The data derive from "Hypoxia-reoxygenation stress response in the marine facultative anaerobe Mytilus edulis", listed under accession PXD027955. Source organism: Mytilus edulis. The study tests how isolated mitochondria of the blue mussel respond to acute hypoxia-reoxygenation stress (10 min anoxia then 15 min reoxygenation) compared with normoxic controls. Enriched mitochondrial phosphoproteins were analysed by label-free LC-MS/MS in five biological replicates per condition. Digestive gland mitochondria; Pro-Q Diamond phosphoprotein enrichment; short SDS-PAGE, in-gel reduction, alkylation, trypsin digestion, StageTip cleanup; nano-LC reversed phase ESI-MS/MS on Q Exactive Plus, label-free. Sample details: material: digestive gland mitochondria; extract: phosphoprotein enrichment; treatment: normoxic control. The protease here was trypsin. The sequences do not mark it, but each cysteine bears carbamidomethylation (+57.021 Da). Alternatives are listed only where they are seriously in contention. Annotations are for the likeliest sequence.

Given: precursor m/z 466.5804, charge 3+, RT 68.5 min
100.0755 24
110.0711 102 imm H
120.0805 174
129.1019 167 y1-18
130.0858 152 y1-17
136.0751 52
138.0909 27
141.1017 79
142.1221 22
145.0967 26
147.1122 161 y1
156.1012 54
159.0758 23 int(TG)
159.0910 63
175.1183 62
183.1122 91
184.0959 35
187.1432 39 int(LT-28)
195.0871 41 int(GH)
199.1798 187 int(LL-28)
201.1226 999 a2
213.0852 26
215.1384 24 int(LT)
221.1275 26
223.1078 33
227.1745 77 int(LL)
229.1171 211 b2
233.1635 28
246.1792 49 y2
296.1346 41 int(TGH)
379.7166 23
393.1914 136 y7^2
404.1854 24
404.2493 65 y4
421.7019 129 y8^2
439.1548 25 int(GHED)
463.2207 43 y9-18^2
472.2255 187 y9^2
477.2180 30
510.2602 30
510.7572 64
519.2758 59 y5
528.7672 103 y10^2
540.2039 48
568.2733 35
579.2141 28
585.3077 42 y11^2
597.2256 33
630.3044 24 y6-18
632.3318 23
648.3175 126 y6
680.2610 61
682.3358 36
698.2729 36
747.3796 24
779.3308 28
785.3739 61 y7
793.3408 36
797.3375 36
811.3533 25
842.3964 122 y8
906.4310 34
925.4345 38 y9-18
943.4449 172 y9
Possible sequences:
1. DLLLTGHEDGTVK, confident
Mods: none; Calculated mass: 1396.7198 Da; Bond coverage: 10 of 12; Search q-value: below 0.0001; Precursor neutral mass: 1396.719 Da